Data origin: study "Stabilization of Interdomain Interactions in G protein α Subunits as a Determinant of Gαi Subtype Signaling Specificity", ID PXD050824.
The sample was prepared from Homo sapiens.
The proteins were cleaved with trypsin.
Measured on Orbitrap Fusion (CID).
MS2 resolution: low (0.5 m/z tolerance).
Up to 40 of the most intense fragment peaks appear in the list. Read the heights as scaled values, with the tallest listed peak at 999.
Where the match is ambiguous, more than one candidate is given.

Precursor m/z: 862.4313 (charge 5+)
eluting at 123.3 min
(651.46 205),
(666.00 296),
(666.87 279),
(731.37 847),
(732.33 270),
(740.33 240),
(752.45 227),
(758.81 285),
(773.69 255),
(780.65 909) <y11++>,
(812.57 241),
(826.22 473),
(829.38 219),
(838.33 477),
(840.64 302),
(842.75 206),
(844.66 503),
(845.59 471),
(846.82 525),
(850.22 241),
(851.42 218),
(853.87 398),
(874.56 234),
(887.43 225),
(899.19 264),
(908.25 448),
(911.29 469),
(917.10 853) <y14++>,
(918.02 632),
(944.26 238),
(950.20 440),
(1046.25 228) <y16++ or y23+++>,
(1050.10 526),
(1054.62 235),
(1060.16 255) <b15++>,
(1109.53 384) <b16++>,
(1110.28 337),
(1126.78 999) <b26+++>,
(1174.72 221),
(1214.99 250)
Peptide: [TMT6plex]-TSELIVDGQEEK[TMT6plex]DTDVEEGSEVEDERPAWNSK[TMT6plex] (0.90)
Modifications: a TMT 6/10/11-plex tag on the N-terminus, a TMT 6/10/11-plex tag on K12 and a TMT 6/10/11-plex tag on K32
Formula: C174[13C]12H294N43[15N]3O70
Monoisotopic mass: 4307.1173 Da
Mass error: +0.6 ppm
Intensity explained: 24%
Protein: Sodium-dependent neutral amino acid transporter B(0)AT2 (SLC6A15, Q9H2J7)
Protein positions: 36-67
Species: Homo sapiens
Precursor neutral mass: 4307.120 Da
Residues whose order the peaks leave open: T1-D15, G19-E21, V22-R26, P27-K32